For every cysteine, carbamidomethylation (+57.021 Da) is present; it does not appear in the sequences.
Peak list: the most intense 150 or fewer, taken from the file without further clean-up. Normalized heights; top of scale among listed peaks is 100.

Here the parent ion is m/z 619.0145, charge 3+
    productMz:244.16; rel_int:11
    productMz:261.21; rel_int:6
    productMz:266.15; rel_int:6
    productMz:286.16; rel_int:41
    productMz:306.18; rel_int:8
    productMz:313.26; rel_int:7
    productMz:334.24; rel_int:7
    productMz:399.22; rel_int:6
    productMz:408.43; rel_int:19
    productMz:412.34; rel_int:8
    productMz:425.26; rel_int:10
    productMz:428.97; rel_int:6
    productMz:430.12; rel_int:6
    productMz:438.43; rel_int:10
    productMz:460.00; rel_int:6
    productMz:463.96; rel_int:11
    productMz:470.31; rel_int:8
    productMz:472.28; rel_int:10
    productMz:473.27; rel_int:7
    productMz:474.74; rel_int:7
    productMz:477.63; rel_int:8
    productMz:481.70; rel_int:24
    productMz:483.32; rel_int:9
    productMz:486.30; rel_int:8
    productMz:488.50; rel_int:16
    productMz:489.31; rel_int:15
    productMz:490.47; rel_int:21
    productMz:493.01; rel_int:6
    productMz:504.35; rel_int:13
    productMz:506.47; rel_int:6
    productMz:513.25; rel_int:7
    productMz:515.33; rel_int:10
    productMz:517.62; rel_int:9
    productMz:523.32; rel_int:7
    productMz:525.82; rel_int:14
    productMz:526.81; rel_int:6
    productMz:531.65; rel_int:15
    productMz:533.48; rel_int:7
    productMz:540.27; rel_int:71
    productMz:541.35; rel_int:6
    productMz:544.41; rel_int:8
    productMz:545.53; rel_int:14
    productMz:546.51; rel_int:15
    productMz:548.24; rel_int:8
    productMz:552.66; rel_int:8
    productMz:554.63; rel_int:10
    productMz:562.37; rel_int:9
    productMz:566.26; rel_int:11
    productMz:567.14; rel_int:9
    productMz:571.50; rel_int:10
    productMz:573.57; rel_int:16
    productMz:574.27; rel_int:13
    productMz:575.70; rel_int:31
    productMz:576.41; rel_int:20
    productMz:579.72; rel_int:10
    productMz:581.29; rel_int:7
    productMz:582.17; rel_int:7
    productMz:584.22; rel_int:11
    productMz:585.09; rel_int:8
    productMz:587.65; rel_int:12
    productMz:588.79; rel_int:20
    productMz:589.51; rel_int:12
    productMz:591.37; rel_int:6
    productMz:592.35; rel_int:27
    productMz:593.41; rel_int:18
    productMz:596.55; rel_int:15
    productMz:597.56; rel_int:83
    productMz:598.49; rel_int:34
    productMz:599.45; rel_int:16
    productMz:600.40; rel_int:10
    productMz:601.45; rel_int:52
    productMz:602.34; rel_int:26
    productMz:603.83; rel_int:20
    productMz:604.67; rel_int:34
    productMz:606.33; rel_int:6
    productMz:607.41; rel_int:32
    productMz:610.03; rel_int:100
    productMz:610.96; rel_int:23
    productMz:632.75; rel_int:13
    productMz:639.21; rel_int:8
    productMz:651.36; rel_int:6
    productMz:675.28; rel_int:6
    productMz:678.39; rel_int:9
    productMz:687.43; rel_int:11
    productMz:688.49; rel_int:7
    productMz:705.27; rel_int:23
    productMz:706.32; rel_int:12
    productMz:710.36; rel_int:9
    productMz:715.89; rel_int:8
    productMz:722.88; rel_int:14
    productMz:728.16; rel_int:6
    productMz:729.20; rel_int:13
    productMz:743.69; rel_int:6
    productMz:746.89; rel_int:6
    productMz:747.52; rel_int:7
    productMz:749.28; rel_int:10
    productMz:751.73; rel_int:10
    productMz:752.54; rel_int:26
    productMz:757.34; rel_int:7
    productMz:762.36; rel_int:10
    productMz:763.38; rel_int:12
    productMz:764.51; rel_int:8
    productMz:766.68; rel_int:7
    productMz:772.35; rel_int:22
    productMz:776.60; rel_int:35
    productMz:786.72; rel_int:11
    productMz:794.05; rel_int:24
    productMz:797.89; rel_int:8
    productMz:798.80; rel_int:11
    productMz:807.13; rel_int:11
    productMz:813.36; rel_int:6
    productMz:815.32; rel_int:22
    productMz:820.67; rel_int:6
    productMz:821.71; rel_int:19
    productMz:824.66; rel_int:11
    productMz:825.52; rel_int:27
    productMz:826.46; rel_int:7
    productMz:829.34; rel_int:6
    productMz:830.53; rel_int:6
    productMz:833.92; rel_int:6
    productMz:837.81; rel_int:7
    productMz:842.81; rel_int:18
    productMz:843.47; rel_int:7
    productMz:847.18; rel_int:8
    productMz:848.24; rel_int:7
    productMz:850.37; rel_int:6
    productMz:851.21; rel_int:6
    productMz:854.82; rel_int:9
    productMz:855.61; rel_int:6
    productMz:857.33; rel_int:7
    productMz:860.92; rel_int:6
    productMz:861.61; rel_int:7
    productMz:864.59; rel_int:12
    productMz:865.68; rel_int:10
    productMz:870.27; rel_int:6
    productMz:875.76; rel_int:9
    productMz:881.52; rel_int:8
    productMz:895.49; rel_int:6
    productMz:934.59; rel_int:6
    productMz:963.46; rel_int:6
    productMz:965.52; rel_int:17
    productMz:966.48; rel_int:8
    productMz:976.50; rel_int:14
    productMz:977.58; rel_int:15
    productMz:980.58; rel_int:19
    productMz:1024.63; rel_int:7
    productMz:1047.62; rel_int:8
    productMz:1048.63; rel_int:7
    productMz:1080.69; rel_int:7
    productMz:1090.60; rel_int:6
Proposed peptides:
1. (carb)-GIVVREPSVVALQTDTK, 0.80
Peak identities:
ion	m/z
b3	313.26
b4	412.34
y8^2	438.43
b10^2	540.27
b11^2	575.70
y5	592.35
y6	705.27
y6 M+1	706.32
y7	776.60
y15^2	821.71
b8	881.52
b9	980.58

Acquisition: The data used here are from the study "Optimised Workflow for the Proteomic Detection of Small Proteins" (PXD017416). The sample was sourced from Bacillus subtilis subsp. subtilis str. 168. Conditions of this sample: strain: 168 trp+; material: cells; extract: Lys-C digest; method: LTQ Orbitrap Elite, CID. Which fragmentation method? CID. MS2 resolution: low (0.5 m/z tolerance).